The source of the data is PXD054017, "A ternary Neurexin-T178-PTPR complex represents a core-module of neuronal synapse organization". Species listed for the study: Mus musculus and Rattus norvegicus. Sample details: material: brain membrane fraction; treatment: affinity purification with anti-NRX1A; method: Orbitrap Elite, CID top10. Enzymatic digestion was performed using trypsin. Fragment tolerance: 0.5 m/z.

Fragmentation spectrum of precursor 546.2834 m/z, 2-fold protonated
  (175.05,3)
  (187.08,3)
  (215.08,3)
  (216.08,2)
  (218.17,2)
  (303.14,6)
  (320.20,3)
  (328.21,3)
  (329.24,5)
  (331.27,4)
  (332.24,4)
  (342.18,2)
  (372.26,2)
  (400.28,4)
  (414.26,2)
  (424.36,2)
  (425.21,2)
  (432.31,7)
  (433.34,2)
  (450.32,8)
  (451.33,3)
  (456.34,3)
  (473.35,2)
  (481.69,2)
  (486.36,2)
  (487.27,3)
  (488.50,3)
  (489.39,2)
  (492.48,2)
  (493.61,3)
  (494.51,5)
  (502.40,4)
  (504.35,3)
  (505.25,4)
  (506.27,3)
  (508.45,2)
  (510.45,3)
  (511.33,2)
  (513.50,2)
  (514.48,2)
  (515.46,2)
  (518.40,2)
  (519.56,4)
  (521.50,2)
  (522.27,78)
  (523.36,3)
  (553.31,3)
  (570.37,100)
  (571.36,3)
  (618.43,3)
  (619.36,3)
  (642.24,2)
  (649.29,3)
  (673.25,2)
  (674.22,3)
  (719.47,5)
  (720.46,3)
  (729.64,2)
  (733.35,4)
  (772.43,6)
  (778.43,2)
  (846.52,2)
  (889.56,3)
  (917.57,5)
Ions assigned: 570.37: y5+; 522.27: b4+; 772.43: y7+; 303.14: b2-NH3+; 917.57: b8+; 505.25: b4-NH3+; 733.35: b6+; 320.20: b2+; 571.36: y5+ isotope; 175.05: y1+; 553.31: y5-NH3+; 523.36: b4+ isotope; 846.52: b7+
Top hit: YRSDPNLAR (prob. 99%)
Mass error: +0.3 ppm | Bonds covered: 5 of 8 | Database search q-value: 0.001